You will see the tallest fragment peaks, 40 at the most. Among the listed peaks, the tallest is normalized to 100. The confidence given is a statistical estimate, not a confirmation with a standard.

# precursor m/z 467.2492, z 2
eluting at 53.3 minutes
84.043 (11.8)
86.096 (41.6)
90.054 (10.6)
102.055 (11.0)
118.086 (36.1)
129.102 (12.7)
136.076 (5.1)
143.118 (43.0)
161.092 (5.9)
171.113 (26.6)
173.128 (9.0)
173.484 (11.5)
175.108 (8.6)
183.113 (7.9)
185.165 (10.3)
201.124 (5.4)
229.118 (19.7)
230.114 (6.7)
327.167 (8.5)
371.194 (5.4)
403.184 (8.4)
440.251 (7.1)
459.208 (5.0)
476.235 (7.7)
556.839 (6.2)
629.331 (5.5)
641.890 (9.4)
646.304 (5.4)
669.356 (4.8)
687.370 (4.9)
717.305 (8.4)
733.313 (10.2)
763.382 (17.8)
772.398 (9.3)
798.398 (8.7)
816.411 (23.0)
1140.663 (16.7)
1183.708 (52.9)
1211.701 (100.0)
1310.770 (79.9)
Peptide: AVSSITQEV
Assignment confidence: probable, 95%
PTMs: none; Theoretical neutral mass: 932.4815 Da; Matched intensity: 40%; Bonds covered: 4 of 8; Source protein: PR domain zinc finger protein 4 (PRDM4, Q9UKN5); Observed mass: 932.484 Da; Residues the ladder does not order: A1-V2, S3-I5, T6-Q7
Peak assignments:
* 118.086 = y1
* 476.235 = y4
* 763.382 = y7
* 171.113 = b2
* 687.370 = b7
* 816.411 = b8
* 229.118 = y2-H2O
* 459.208 = y4-NH3
* 327.167 = b4-H2O
* 440.251 = b5-H2O
* 669.356 = b7-H2O
* 798.398 = b8-H2O
* 143.118 = a2
* 84.043 = imm. E-H2O
* 86.096 = imm. L/I
* 102.055 = imm. E

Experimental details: The origin of the sample is Homo sapiens. Sample details: run type: fraction series; strain: SK-N-MC expressing HLA-A*02:01; material: cells; health: Ewing sarcoma; treatment: untreated; extract: HLA class I peptides (bb7.2 immunoprecipitation); fraction: 4. No enzymatic digestion preceded the measurement of these peptides. Source instrument: Orbitrap Fusion.